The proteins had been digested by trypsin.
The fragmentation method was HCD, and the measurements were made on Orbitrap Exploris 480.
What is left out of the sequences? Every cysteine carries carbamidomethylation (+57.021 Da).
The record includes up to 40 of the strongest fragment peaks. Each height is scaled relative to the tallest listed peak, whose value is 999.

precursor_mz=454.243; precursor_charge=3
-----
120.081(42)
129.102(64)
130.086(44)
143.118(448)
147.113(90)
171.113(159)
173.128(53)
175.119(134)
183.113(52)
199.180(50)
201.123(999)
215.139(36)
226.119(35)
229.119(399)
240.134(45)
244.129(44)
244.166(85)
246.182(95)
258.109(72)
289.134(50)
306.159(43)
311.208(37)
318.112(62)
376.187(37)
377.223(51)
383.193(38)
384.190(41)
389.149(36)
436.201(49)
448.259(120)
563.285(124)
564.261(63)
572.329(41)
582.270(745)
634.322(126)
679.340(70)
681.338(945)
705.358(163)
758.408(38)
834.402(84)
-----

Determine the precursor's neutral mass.
From (m/z − 1.00728) × 3 we get 1359.707 Da.

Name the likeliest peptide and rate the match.
GLVGSIEAADAMVK
Match confidence: high, 99%

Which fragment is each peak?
{"129.102": "y1-H2O", "130.086": "y1-NH3", "143.118": "a2", "147.113": "y1", "171.113": "b2", "226.119": "int. VGS-H2O", "244.129": "int. VGS", "246.182": "y2", "258.109": "int. AAD", "318.112": "int. DAM", "377.223": "y3", "389.149": "int. ADAM", "448.259": "y4", "563.285": "y5", "634.322": "y6", "705.358": "y7", "834.402": "y8"}

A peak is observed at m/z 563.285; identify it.
Ion: y5. m/z: 563.285. Corresponds to the last 5 residues (DAMVK), charge 1+.

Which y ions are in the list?
y1, y2, y3, y4, y5, y6, y7 and y8.

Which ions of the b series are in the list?
b2.

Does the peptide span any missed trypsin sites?
None.